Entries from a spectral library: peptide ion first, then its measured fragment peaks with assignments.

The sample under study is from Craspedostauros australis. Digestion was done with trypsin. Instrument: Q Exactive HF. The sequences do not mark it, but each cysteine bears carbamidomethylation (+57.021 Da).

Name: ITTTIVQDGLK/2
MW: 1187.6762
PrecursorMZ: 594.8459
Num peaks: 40
84.044 9 imm. Q-NH3
86.097 100 imm. L/I
91.057 10
120.081 11
129.102 13 y1-H2O
130.086 10 y1-NH3
136.075 13
142.122 17
147.112 18 y1
157.133 9
173.128 45
185.092 14 int(TT-H2O)
187.144 54 a2
197.127 19 b2-H2O
201.123 32
203.102 11 int(TT)
215.139 39 b2
239.094 13
285.009 21
286.009 13
298.175 15 b3-H2O
299.061 9
317.218 17 y3
355.069 42
357.067 40
381.212 10
399.222 13 b4-H2O
432.244 12 y4
520.291 26
560.302 17 y5
604.329 9
659.370 62 y6
772.458 31 y7
776.425 9
818.451 11
873.501 30 y8
919.499 11
974.548 51 y9
990.537 16
1075.589 18 y10
Probability correct: 0.99

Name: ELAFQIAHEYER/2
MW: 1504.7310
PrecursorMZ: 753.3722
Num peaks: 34
120.081 100 imm. F
126.174 20
136.076 27 imm. Y
140.628 17
143.117 35
171.114 24
173.129 46
175.119 54 y1
201.124 42
215.140 56 a2
217.477 51
227.102 34
243.135 47 b2
272.161 24
280.143 20
314.171 30 b3
442.277 27
461.241 24 b4
571.309 39
596.787 60 y9^2
632.309 51 y10^2
673.399 56
733.322 33 y5
786.479 35
804.360 94 y6
816.463 27
917.440 89 y7
1016.557 28
1044.556 37
1045.498 40 y8
1046.517 45
1141.609 44
1192.588 34 y9
1250.662 27
Probability correct: 0.99

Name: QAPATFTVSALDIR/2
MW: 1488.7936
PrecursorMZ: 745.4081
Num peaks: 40
120.081 16 imm. F
129.102 13
136.076 10
141.102 14 int(AP-CO)
144.081 12
154.097 20
155.081 17
169.097 27 int(AP)
172.108 25 a2
173.128 16
175.119 18 y1
182.092 32 b2-H2O
185.164 13
200.104 18 b2
217.907 22
232.112 49
252.134 15 int(PAT-H2O)
260.106 57
270.144 23 int(PAT)
272.172 17
280.129 12 b3-NH3
288.203 70 y2
373.191 37
435.235 22
500.250 12
547.297 14
636.850 13 y12-H2O^2
645.849 16 y12^2
674.383 36 y6
736.388 20 prec-H2O^2
761.423 14
773.449 33 y7
818.452 100
874.507 53 y8
875.490 22
917.513 28
1021.567 42 y9
1122.602 36 y10
1193.640 12 y11
1290.704 54 y12
Probability correct: 0.99

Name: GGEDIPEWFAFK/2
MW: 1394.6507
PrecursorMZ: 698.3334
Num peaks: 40
102.055 14 imm. E
115.050 15 b2
120.081 17 imm. F
129.102 15 y1-H2O
130.086 8 y1-NH3
136.076 10
147.113 8 y1
159.092 9 imm. W
175.120 10
183.583 7
199.108 7 int(PE-CO)
201.124 8
209.030 8
227.103 11 int(PE)
239.094 16
244.093 19 b3
245.077 17 int(ED)
301.117 7
302.100 12 int(GED)
302.521 8
312.156 13
341.109 11 b4-H2O
359.120 52 b4
359.164 10
365.216 8 y3
413.183 13 int(PEW)
427.183 13
444.208 33 a5
472.203 9 b5
512.283 15 y4
560.257 9
631.289 10 int(PEWFA)
778.344 8
924.458 100 y7
926.460 11
983.409 12
1037.556 8
1095.690 9
1096.482 8
1205.561 7
Probability correct: 0.99